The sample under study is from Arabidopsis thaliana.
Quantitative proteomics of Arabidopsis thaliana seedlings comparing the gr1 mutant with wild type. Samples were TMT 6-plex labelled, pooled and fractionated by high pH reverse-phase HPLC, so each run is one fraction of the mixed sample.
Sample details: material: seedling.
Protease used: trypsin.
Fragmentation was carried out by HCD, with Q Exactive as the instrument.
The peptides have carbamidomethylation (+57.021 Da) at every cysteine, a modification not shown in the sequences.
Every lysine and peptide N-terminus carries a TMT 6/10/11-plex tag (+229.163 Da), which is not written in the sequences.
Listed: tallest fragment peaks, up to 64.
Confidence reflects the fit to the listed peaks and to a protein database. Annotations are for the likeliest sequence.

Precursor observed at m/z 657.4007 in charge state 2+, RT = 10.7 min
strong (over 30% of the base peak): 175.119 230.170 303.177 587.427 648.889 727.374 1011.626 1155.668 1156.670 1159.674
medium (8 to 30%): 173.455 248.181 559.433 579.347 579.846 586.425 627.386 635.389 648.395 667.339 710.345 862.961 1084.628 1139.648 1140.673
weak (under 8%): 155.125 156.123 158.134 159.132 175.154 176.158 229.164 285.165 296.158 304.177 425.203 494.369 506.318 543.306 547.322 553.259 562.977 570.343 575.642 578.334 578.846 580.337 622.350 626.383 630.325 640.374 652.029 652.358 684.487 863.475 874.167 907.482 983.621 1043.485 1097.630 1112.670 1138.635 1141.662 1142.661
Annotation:
175.119	y(1) +R
303.177	y(2) +Q
630.325	y(5) +PTE
727.374	y(6) +P
587.427	b(1) +K
684.487	b(2) +P
1011.626	b(5) +PTE
506.318	b(5)^2
570.343	b(6)^2 +Q
285.165	y(2)-18
710.345	y(6)-17
559.433	a(1)
648.395	p-18^2
648.889	p-17^2
425.203	int(PPTE)
553.259	int(PPTEQ)
230.170	whole tag
Proposed peptide: KPPTEQR (possible)
Precursor neutral mass: 1312.787 Da